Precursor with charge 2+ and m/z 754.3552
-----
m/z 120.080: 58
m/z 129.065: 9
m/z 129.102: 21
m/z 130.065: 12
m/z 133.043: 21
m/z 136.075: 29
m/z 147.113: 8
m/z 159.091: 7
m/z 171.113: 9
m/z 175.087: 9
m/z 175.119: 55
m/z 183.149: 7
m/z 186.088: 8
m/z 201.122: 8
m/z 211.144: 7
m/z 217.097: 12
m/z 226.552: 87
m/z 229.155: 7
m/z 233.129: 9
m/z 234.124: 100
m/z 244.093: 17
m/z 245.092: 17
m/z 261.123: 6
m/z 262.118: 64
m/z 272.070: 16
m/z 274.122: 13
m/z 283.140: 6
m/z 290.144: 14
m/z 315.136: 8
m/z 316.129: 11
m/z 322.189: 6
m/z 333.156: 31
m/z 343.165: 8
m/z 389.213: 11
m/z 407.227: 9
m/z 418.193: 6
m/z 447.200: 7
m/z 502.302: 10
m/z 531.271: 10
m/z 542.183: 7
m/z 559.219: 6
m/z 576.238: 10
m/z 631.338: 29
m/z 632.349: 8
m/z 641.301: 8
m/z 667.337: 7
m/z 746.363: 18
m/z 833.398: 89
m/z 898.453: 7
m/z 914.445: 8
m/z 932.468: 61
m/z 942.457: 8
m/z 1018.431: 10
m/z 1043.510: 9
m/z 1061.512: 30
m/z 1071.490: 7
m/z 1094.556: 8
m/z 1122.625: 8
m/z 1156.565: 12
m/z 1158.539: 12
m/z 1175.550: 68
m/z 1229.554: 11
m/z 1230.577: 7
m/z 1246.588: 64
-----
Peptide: NFANEVSDEIVDR (confident)
Molecular formula: C63H98N18O25; Mass error: +0.5 ppm; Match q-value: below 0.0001; Taxon: Fervidobacterium pennivorans; Measured neutral mass: 1506.696 Da; Cleavage: one end was not made by the enzyme; Stretches of unproven order: N1-F2
Ions assigned: immonium F at 120.080, y1 at 175.119, AN internal at 186.088, a2 at 234.124, NE internal at 244.093, b2-NH3 at 245.092, b2 at 262.118, y2 at 290.144, b3-NH3 at 316.129, b3 at 333.156, y3 at 389.213, b4 at 447.200, y4 at 502.302, b5-NH3 at 559.219, b5 at 576.238, y5 at 631.338, y6 at 746.363, y7 at 833.398, y8-H2O at 914.445, y8 at 932.468, y9-H2O at 1043.510, y9 at 1061.512, y10-NH3 at 1158.539, y10 at 1175.550, y11-NH3 at 1229.554, y11 at 1246.588

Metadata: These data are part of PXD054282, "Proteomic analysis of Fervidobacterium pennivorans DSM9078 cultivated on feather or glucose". Taxonomy: Fervidobacterium pennivorans DSM 9078. Recorded for this sample: strain: DSM 9078; genome: CP003260. Digestion enzyme: trypsin. Analysis was carried out on Orbitrap Exploris 480.